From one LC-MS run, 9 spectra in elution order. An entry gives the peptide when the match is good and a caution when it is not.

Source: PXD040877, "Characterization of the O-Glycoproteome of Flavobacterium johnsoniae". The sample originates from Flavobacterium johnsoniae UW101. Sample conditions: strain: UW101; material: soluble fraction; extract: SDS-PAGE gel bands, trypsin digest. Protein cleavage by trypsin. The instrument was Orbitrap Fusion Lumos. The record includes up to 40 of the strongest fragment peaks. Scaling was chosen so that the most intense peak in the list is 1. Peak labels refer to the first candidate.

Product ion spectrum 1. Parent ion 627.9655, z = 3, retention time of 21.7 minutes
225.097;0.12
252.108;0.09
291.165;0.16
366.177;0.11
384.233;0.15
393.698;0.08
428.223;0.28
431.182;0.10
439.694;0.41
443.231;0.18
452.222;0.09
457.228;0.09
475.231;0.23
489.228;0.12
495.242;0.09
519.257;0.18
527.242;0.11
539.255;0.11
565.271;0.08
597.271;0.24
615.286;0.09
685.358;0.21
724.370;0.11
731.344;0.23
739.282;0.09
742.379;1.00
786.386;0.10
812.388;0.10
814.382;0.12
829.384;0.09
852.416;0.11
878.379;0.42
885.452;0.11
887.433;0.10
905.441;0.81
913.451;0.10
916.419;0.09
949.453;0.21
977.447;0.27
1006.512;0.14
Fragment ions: 225.097 -> internal-HS | 291.165 -> y3 | 366.177 -> b6²⁺ | 384.233 -> b3 | 428.223 -> y4 | 431.182 -> b7-NH3²⁺ | 439.694 -> b7²⁺ | 489.228 -> b8²⁺ | 685.358 -> y7 | 724.370 -> y8-H2O | 731.344 -> b6 | 742.379 -> y8 | 814.382 -> b7-CH4SO | 878.379 -> b7 | 887.433 -> y9-H2O | 905.441 -> y9 | 913.451 -> b8-CH4SO | 949.453 -> a8 | 977.447 -> b8
Peptide: LNRPSM[Dioxidation]M[Oxidation]VYGGSIHSGK - highly likely
Taxon: Flavobacterium johnsoniae

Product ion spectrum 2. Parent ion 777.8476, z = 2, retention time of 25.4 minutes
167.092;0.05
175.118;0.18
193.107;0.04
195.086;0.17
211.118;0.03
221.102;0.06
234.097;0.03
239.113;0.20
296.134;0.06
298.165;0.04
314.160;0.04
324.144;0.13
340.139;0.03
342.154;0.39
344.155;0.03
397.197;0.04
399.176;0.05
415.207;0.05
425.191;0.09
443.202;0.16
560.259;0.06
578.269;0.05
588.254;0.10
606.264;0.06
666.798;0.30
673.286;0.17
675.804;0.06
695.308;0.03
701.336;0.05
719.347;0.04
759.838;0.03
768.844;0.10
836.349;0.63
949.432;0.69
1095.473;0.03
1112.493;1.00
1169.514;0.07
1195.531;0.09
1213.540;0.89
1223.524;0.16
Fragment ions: 167.092 -> internal-GH-CO | 175.118 -> y1 | 195.086 -> internal-GH | 211.118 -> internal-HT-CO | 221.102 -> internal-HT-H2O | 239.113 -> internal-HT | 296.134 -> internal-GHT | 314.160 -> a3 | 324.144 -> b3-H2O | 342.154 -> b3 | 344.155 -> y3-NH3 | 415.207 -> a4 | 425.191 -> b4-H2O | 443.202 -> b4 | 578.269 -> a5 | 588.254 -> b5-H2O | 606.264 -> b5 | 666.798 -> y12-H2O²⁺ | 673.286 -> y7 | 675.804 -> y12²⁺ | 695.308 -> y13-H2O²⁺ | 701.336 -> b6-H2O | 719.347 -> b6 | 768.844 -> precursor-H2O²⁺ | 836.349 -> y8 | 949.432 -> y9 | 1095.473 -> y10-NH3 | 1112.493 -> y10 | 1195.531 -> y11-H2O | 1213.540 -> y11
Peptide: FGHTYLYD[Dehydrated]GGTGER - about even; else FGHTYLYDGGT[Dehydrated]GER - less likely; else FGHTYLYDGGTGE[Dehydrated]R - less likely
Too few site-determining ions to place the modification firmly.
Taxon: Flavobacterium johnsoniae

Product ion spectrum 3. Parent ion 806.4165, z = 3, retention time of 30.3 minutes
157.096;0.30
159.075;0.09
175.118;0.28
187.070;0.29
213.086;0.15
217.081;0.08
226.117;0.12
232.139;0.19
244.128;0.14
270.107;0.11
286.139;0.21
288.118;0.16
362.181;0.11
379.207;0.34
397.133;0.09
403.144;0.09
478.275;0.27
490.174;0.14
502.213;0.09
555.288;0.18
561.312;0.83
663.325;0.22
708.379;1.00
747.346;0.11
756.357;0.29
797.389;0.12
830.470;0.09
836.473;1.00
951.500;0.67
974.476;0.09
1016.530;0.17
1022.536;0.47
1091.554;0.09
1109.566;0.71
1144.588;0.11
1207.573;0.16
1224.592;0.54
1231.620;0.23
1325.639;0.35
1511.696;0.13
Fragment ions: 175.118 -> y1 | 830.470 -> y7 | 974.476 -> b9 | 1016.530 -> y9 | 1144.588 -> y11 | 1231.620 -> y12
Peptide: VSIDKDNTTIVSGAGEADIIKN[Deamidated]R - highly likely
Taxon: Flavobacterium johnsoniae

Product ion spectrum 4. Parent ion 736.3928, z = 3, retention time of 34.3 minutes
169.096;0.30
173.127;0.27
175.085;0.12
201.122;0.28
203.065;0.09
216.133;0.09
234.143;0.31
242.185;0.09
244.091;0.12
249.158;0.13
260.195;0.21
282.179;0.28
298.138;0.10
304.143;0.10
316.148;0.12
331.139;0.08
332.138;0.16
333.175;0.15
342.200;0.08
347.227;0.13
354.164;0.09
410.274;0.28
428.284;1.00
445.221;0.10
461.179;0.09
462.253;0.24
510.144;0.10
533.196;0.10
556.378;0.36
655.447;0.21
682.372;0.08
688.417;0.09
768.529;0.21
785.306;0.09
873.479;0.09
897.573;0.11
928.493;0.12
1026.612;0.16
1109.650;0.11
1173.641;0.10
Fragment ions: 169.096 -> internal-PA | 173.127 -> a2 | 201.122 -> b2 | 203.065 -> internal-SD | 242.185 -> y2-H2O | 244.091 -> internal-DQ | 260.195 -> y2 | 282.179 -> internal-PAI | 298.138 -> b3-H2O | 316.148 -> b3 | 331.139 -> internal-QW[Oxidation] | 342.200 -> internal-ELV | 410.274 -> y4-H2O | 428.284 -> y4 | 533.196 -> internal-SDQW[Oxidation] | 556.378 -> y5 | 655.447 -> y6 | 768.529 -> y7 | 873.479 -> y14-H2O²⁺ | 897.573 -> y8 | 1026.612 -> y9 | 1109.650 -> y10-CH4SO | 1173.641 -> y10
Peptide: LSDQW[Oxidation]FLKM[Oxidation]EELVKPAIK - more likely than not

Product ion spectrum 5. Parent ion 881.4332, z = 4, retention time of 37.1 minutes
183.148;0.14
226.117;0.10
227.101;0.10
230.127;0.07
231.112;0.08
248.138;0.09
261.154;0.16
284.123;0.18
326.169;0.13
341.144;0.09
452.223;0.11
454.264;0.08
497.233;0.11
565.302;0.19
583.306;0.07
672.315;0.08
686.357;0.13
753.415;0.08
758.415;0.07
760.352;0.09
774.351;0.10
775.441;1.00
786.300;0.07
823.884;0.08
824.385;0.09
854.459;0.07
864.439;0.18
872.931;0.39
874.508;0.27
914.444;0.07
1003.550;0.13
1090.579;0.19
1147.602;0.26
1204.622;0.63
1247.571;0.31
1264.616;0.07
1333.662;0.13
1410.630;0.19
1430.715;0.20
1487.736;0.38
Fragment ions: 261.154 -> y2 | 686.357 -> b6 | 774.351 -> b13²⁺ | 823.884 -> b14²⁺ | 824.385 -> b14²⁺ iso1 | 914.444 -> b8 | 1247.571 -> b11 | 1410.630 -> b12
Peptide: FGRPIN[Deamidated]NNFADYHVPVNADIEKQEVFFVNK - more likely than not

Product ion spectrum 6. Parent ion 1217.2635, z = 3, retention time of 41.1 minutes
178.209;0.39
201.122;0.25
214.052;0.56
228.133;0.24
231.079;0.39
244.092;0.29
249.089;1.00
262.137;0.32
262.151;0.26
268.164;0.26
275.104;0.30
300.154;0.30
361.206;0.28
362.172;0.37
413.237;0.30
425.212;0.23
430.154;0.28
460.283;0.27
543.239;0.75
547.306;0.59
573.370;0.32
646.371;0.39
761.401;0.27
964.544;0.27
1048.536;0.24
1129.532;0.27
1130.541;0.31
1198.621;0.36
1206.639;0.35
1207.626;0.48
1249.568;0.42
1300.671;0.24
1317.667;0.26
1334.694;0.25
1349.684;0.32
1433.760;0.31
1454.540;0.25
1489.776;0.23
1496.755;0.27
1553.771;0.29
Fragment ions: 300.154 -> internal-DLA | 413.237 -> internal-LDLA | 430.154 -> b4 | 460.283 -> y4 | 543.239 -> b5 | 573.370 -> y5 | 964.544 -> y8 | 1206.639 -> y11 | 1317.667 -> y12-NH3 | 1334.694 -> y12 | 1433.760 -> y13 | 1496.755 -> y26²⁺
Peptide: DAENLIVN[Deamidated]AKDTEQAQYYFVQGNAYLDLANKK selected as M+2 - about even; else DAENLIVNAKDTEQAQYYFVQGNAYLDLANKK selected as M+3 - less likely; else DAENLIVNAKDTEQAQ[Deamidated]YYFVQGNAYLDLANKK selected as M+2 - less likely; else DAENLIVNAKDTEQ[Deamidated]AQYYFVQGNAYLDLANKK selected as M+2 - less likely
The 1 Da shift has two readings: isotope or deamidation.
Taxon: Flavobacterium johnsoniae

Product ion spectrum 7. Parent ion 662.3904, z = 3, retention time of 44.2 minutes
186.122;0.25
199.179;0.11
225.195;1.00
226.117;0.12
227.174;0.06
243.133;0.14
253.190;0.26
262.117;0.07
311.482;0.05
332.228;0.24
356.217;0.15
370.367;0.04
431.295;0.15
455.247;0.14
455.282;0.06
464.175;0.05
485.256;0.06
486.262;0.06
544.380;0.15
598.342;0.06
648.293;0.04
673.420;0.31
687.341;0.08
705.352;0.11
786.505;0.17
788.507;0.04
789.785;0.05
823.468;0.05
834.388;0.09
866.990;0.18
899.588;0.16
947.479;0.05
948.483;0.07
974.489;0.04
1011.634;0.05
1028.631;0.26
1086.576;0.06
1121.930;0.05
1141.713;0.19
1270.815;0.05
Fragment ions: 186.122 -> internal-GK | 199.179 -> internal-LI-CO | 225.195 -> a2 | 227.174 -> internal-LI | 243.133 -> internal-LE | 253.190 -> b2 | 262.117 -> internal-FN | 332.228 -> y3 | 356.217 -> internal-LEL | 431.295 -> y4 | 455.247 -> b4 | 455.282 -> internal-IELV | 464.175 -> internal-SDFN | 485.256 -> internal-ELIE | 544.380 -> y5 | 673.420 -> y6 | 786.505 -> y7 | 823.468 -> y14²⁺ | 866.990 -> y15²⁺ | 899.588 -> y8 | 1028.631 -> y9 | 1086.576 -> b9 | 1141.713 -> y10
Peptide: [Delta:H(2)C(2)]-LLSDFNKLELIELVGKK - highly likely
Taxon: Flavobacterium johnsoniae

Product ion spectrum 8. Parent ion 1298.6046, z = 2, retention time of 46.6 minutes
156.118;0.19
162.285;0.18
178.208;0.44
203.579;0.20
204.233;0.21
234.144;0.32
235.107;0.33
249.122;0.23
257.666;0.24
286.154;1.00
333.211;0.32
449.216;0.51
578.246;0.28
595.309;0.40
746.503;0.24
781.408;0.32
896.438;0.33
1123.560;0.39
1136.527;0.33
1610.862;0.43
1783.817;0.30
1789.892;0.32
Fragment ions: 234.144 -> y2 | 235.107 -> internal-YA | 286.154 -> b2 | 333.211 -> y3 | 449.216 -> b3 | 595.309 -> y5 | 781.408 -> y7 | 896.438 -> y8 | 1123.560 -> y10
Peptide: VWYAYLVNDSDFNLDSVM[Dioxidation]VVSK - less likely

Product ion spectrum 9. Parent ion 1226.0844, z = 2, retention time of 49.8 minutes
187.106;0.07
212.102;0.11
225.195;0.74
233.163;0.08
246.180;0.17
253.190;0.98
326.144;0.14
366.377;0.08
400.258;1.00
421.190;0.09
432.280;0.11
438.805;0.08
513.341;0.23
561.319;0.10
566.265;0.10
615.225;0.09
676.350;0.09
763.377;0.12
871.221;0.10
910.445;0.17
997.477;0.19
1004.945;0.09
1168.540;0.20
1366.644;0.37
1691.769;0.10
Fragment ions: 187.106 -> internal-SV | 212.102 -> internal-PN | 225.195 -> a2 | 246.180 -> y2 | 253.190 -> b2 | 326.144 -> internal-PNN | 400.258 -> b3 | 421.190 -> internal-FLC[Carbamidomethyl] | 432.280 -> y4 | 513.341 -> b4 | 561.319 -> y5 | 676.350 -> y6 | 763.377 -> y7 | 910.445 -> y8 | 997.477 -> y9 | 1168.540 -> y11 | 1366.644 -> y13 | 1691.769 -> y16
Peptide: [Delta:H(2)C(2)]-IIFLC[Carbamidomethyl]SPNNPTGNSFSDESVVK - highly likely
Taxon: Flavobacterium johnsoniae